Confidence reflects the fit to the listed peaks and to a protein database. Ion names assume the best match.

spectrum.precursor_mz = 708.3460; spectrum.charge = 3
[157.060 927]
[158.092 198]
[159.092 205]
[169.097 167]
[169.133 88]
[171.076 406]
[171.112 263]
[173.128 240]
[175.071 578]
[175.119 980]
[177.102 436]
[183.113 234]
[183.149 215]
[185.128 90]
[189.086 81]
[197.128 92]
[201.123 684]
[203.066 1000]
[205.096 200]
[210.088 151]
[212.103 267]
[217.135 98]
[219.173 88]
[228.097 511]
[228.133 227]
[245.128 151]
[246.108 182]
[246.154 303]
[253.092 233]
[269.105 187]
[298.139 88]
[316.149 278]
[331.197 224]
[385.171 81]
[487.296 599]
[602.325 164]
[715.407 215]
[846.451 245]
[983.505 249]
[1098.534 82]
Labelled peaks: 175.119: y1, 246.154: y2, 487.296: y4, 602.325: y5, 715.407: y6, 846.451: y7, 983.505: y8, 1098.534: y9, 203.066: b2, 316.149: b3, 158.092: y1-NH3, 298.139: b3-H2O, 385.171: b4-H2O, 175.071: a2, 171.076: internal ST-H2O, 171.112: internal GI, 173.128: internal IS-CO, 177.102: internal GF-CO, 183.113: internal IS-H2O, 185.128: internal IA, 189.086: internal ST, 201.123: internal IS, 205.096: internal GF, 228.097: internal STG-H2O, 228.133: internal GIG, 246.108: internal STG, 253.092: internal DH, 269.105: internal HM
Proposed peptides:
1) SDISTGIGFFDHMLDQIAR (99%)
PTMs: none | Formula: C93H143N25O30S | Explained intensity: 77% | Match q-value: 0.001 | Measured neutral mass: 2122.016 Da | Order taken from the database: S1-D2, S4-F10, Q16-I17

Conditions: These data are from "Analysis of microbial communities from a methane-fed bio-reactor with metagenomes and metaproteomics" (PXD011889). The digest was prepared with trypsin. Instrument: Q Exactive Plus, HCD.